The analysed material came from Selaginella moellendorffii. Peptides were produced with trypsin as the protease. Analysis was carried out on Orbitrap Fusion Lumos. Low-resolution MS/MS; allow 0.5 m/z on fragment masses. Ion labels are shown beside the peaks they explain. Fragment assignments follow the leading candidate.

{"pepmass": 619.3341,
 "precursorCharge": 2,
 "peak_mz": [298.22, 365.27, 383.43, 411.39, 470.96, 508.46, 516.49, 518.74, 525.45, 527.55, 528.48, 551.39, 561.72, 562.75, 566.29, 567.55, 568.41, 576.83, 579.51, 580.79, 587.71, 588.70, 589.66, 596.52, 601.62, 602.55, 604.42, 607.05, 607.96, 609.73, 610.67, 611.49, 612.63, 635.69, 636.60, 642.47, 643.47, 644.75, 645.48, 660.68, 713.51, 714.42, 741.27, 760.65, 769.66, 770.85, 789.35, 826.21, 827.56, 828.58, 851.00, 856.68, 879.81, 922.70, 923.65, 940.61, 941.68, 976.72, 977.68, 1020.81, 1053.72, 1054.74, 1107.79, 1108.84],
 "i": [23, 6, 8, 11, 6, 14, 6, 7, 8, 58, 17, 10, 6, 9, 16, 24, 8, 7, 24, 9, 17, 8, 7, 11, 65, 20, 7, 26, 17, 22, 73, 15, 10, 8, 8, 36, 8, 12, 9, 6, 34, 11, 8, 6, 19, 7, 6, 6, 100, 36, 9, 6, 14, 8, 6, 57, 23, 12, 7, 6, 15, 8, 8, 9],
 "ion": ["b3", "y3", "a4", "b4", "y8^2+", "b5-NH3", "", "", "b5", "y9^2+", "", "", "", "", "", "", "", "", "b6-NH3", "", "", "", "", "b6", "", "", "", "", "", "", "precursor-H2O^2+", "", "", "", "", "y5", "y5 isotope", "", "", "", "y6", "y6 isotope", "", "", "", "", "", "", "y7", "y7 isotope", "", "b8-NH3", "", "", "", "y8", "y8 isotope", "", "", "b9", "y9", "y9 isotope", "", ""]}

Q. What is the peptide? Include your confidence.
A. LAILNANYM[+15.9949]AK [99%]

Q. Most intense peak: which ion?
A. m/z 827.56 is assigned as y7, that is, the last 7 residues (NANYMAK), charge 1+.

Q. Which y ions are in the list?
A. y3, y5, y6, y7, y8 and y9.